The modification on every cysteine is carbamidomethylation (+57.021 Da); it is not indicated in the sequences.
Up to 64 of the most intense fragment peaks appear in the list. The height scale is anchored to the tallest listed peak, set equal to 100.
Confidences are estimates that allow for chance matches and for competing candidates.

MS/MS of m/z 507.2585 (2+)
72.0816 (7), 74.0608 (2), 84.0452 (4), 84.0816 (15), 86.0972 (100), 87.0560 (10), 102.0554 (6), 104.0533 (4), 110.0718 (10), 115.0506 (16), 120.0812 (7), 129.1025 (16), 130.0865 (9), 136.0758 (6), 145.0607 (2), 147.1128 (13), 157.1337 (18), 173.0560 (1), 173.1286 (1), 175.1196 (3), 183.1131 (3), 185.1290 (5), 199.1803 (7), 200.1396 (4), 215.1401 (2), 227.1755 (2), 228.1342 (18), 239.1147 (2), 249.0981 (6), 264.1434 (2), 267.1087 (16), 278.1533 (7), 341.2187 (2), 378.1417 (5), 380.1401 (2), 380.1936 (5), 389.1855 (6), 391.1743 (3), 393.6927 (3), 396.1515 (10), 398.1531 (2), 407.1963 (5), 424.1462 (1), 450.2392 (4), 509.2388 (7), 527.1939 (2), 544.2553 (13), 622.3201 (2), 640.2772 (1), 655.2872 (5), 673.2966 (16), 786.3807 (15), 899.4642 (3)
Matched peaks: 84.05 [imm(E-H2O)] | 84.08 [imm(K-NH3)] | 86.10 [imm(L/I)] | 87.06 [a1] | 102.06 [imm(E)] | 104.05 [imm(M)] | 110.07 [imm(H)] | 115.05 [b1] | 129.10 [y1-H2O] | 130.09 [y1-NH3] | 147.11 [y1] | 199.18 [int LI-CO] | 200.14 [a2] | 227.18 [int LI] | 228.13 [b2] | 239.11 [int EH-CO] | 249.10 [int EH-H2O] | 267.11 [int EH] | 278.15 [y2] | 341.22 [b3] | 378.14 [int EHE-H2O] | 380.19 [int IEH] | 389.19 [y3-H2O] | 393.69 [y6++] | 396.15 [int EHE] | 407.20 [y3] | 450.24 [y7++] | 509.24 [int IEHE] | 527.19 [int EHEM] | 544.26 [y4] | 655.29 [y5-H2O] | 673.30 [y5] | 786.38 [y6] | 899.46 [y7]
Proposed sequence: (carb)-ALIEHEMK (confidence 0.99)
Mass error: +1.3 ppm | Bond coverage: 7 of 7 | Protein's organism: Homo sapiens | Residues whose order the peaks leave open: none

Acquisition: Material from Homo sapiens was analysed. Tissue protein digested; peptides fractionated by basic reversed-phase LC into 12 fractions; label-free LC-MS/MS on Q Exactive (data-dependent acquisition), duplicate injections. Conditions of this sample: material: lung tissue; clinical group: lung squamous cell carcinoma tumor; method: label-free LC-MS/MS, Q Exactive, basic reversed-phase fractionation; fraction: bRPLC fraction 01. Proteolytic enzyme: trypsin. Fragmented by HCD.